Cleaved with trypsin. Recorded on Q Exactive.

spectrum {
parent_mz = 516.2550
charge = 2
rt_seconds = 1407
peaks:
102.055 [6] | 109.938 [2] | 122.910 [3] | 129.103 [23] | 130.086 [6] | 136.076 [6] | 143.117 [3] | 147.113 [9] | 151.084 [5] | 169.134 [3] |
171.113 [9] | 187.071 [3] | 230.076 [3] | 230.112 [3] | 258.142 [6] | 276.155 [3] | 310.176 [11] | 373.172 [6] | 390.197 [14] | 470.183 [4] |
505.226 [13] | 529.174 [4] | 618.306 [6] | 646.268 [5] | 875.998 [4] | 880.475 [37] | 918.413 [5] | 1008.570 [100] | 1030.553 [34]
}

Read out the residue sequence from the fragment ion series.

The precursor is at m/z 516.2550, its charge is 2+, and its neutral mass is 1030.495 Da.

For the y series, read from the C-terminus and start from water plus a proton (19.018):
y1 147.113: +128.095 = K
y2 276.155: +129.042 = E
y3 390.197: +114.042 = N
y4 505.226: +115.029 = D
y5 618.306: +113.080 = L/I
y 918.413: +300.107 = a gap consistent with H + Y, or N + W
The whole peptide (MH+) lies 113.09 above the last y ion, matching L/I

Putting the steps together: L[gap 300.107]LDNEK. This is not a full sequence. Mass does not tell L from I, so L stands for either.

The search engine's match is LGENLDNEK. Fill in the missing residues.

The gap of 300.107 is GEN, calculated 300.107.
Its calculated mass is 1030.493 Da, and the precursor gives 1030.495.

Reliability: 99%
Marked peaks:
102.055	E immonium
129.103	y1-H2O
130.086	y1-NH3
143.117	a2
147.113	y1
171.113	b2
258.142	y2-H2O
276.155	y2
373.172	y3-NH3
390.197	y3
505.226	y4
618.306	y5
918.413	y8